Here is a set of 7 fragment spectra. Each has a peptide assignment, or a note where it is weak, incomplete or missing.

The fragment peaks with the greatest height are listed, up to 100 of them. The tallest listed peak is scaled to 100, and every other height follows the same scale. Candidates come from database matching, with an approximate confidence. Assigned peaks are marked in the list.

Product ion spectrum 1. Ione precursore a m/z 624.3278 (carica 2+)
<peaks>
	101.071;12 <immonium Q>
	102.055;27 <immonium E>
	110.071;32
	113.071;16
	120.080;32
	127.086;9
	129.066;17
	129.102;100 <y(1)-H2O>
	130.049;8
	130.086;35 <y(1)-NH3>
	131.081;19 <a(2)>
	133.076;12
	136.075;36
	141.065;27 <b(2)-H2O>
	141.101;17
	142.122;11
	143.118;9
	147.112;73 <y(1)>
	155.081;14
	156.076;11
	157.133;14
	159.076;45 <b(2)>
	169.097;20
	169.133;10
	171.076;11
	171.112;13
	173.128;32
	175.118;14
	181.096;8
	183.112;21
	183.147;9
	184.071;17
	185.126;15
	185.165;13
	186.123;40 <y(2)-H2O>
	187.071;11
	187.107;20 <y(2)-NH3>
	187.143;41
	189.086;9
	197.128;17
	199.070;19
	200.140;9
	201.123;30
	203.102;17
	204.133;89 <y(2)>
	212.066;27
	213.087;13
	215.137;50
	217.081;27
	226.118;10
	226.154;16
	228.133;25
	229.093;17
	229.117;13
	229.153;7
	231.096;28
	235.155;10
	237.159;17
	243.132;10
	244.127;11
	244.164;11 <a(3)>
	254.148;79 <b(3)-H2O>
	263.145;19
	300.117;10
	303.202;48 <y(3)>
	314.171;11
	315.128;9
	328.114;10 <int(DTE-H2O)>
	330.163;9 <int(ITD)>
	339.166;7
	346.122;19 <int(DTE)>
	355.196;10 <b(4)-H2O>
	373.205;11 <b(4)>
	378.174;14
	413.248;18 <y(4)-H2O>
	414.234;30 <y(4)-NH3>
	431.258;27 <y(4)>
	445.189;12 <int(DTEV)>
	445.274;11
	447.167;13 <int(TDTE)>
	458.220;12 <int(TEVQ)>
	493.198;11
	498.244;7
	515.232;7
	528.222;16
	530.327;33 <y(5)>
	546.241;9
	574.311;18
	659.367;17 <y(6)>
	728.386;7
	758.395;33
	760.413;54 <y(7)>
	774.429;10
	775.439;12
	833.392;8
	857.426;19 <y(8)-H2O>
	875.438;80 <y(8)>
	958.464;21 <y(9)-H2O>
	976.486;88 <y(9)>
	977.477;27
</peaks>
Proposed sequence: GTITDTEVQVGK, probability 99%
Formula: C52H90N14O21; Calculated mass: 1246.6405 Da; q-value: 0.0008; Neutral mass: 1246.641 Da

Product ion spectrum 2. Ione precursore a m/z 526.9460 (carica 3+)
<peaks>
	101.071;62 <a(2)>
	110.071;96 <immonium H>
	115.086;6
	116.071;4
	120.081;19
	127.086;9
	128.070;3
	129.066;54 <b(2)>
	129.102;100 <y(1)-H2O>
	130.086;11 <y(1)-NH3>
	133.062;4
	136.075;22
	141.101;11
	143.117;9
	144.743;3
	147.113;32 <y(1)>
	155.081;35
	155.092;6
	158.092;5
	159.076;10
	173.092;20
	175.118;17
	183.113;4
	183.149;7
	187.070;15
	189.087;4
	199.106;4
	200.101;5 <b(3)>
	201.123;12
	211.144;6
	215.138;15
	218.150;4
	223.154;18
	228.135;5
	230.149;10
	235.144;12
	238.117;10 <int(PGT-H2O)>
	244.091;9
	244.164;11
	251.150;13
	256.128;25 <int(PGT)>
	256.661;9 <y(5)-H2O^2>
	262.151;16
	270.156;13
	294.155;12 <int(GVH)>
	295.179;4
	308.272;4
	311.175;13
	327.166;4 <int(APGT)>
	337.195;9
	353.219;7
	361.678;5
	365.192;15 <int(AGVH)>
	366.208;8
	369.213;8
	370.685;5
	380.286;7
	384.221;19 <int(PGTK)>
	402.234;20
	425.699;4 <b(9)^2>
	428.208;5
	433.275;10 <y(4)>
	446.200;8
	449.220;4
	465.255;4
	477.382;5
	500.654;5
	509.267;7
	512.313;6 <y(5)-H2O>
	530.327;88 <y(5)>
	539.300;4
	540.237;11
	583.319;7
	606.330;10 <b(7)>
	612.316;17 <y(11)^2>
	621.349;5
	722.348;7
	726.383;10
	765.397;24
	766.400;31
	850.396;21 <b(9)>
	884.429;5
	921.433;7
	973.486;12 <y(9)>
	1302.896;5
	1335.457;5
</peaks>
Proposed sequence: GAAGVHIEDQAPGTKK, probability 99%
Formula: C67H111N21O23; Calculated mass: 1577.8162 Da; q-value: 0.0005; Neutral mass: 1577.816 Da

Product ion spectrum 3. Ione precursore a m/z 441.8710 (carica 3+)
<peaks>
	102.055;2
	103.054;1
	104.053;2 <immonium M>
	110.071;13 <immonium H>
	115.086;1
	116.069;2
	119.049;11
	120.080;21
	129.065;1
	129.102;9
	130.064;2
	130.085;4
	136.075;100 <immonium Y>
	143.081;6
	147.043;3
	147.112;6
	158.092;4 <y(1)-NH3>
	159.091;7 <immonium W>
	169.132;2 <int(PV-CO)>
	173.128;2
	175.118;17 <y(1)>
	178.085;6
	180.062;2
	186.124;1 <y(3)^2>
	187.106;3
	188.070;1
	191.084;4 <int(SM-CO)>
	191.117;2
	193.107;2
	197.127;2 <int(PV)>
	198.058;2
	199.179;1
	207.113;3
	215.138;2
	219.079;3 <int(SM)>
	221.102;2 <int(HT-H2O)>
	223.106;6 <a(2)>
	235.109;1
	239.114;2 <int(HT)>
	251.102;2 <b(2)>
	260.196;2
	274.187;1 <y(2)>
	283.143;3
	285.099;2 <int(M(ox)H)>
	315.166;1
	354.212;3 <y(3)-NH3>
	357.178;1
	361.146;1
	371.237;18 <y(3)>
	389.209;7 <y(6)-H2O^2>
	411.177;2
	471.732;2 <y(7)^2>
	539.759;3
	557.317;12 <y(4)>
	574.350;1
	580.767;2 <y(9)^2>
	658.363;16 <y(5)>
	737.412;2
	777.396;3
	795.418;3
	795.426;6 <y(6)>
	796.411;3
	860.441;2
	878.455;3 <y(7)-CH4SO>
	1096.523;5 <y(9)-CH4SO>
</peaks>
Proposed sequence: YSMM(ox)HTWPVR, probability 90%; YSM(ox)MHTWPVR, probability 10%
Too few site-determining ions to place the modification firmly.
Formula: C59H86N16O15S2; Calculated mass: 1322.5900 Da; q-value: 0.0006; Neutral mass: 1322.591 Da

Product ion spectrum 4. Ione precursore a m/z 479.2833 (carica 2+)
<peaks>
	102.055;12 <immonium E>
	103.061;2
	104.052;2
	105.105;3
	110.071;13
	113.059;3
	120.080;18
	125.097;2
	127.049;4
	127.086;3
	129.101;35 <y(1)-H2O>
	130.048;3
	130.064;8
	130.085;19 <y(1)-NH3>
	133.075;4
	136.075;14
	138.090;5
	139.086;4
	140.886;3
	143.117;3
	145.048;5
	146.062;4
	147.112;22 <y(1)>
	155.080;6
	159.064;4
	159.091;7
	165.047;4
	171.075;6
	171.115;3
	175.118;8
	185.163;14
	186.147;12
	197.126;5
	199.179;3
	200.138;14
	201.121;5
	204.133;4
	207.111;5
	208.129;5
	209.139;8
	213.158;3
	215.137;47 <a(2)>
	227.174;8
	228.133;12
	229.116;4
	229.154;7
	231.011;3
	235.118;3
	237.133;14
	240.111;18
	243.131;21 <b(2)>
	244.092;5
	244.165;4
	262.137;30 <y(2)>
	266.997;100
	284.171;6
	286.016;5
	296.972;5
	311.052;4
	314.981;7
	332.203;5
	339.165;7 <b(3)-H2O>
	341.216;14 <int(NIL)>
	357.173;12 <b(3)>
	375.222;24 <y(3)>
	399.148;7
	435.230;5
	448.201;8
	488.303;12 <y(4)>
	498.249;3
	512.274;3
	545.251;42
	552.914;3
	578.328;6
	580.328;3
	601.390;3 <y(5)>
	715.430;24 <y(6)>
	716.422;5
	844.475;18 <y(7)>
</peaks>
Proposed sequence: LENILLDK, probability 50%; LENLLLDK, probability 50%
The I/L forms fit the peaks equally well.
Neutral mass: 956.552 Da

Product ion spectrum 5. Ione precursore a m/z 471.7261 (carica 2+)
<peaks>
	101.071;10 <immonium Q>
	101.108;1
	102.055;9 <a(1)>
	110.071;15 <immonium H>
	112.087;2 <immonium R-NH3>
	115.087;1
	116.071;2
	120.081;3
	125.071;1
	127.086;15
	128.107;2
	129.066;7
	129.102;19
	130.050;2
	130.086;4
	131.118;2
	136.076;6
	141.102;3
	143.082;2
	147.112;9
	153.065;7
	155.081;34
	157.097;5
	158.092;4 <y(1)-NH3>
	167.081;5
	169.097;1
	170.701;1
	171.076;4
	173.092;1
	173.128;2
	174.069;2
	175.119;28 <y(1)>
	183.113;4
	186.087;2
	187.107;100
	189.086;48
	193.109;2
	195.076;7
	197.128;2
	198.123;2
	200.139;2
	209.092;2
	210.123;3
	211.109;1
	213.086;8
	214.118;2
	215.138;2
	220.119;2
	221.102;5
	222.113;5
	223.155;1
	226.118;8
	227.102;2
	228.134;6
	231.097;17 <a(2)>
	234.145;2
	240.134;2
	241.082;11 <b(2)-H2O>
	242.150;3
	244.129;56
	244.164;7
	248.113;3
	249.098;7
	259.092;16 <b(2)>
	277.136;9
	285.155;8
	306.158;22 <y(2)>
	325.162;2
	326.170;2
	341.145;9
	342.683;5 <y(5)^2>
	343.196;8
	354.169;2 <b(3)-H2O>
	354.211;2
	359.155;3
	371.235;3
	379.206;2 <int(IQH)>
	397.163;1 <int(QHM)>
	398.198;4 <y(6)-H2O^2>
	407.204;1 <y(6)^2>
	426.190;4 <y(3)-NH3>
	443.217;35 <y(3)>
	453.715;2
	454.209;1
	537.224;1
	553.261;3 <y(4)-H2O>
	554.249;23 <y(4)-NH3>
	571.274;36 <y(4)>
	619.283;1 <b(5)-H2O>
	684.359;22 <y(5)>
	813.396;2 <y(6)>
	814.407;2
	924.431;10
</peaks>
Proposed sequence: EEIQHMR, probability 99%
Formula: C38H63N13O13S; Calculated mass: 941.4389 Da; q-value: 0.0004; Neutral mass: 941.438 Da

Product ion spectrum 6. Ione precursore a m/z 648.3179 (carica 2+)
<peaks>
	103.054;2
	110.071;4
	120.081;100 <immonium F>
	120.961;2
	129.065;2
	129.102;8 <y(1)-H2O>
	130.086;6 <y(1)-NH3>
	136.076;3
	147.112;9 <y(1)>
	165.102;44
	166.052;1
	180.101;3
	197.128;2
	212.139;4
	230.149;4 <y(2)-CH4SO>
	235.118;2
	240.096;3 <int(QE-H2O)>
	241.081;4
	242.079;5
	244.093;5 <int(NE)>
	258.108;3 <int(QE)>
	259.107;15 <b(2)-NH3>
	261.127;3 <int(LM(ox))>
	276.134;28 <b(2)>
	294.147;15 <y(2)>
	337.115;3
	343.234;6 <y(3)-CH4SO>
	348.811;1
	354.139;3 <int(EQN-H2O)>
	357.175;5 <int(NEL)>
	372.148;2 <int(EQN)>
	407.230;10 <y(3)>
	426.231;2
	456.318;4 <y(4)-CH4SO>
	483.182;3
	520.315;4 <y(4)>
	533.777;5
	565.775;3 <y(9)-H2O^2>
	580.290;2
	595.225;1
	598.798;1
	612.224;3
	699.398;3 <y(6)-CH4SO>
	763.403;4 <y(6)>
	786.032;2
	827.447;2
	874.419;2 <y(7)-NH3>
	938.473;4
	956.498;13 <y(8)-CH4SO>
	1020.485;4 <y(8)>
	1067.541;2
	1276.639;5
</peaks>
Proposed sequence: FQEQNELLM(ox)K, probability 99%
Formula: C56H90N14O19S; Calculated mass: 1294.6227 Da; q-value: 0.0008; Neutral mass: 1294.621 Da

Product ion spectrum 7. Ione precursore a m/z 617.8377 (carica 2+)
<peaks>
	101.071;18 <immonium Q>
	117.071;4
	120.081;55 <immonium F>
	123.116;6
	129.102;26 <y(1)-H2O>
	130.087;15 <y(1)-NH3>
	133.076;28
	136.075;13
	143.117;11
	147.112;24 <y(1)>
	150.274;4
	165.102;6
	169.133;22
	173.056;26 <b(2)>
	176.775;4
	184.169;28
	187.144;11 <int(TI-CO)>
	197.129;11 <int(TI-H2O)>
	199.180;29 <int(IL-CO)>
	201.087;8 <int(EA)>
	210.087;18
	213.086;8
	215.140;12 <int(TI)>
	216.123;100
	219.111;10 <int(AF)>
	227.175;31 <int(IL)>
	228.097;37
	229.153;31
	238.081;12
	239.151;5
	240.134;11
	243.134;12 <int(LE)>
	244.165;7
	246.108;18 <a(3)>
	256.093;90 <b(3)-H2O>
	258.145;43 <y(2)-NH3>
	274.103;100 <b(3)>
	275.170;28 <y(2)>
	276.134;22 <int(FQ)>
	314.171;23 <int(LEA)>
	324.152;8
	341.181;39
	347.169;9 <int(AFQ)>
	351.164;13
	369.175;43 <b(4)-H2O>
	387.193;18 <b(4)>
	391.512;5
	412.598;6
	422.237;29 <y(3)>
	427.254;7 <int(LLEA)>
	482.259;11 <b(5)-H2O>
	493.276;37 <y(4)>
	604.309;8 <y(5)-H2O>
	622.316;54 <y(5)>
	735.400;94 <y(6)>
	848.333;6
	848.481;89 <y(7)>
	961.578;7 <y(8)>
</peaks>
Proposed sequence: DGTILLEAFQK, probability 99%
Formula: C56H91N13O18; Calculated mass: 1233.6605 Da; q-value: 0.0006; Neutral mass: 1233.661 Da

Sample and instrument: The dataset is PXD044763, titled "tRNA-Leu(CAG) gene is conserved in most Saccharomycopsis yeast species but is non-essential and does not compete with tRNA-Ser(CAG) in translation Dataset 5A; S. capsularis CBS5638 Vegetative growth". The sample was sourced from Saccharomycopsis capsularis. The study asks whether the tRNA-Leu(CAG) gene retained in Saccharomycopsis yeasts takes part in translation of CUG codons, which are normally read as serine. This dataset holds proteomics of S. capsularis strain CBS5638 grown vegetatively, with peptide fractions and a whole cell lysate analysed to check whether CUG sites are translated as Ser or Leu. Protease for the digest: trypsin. Instrument | Q Exactive. Fragments with a clear isotope pattern were recalculated as singly charged ions.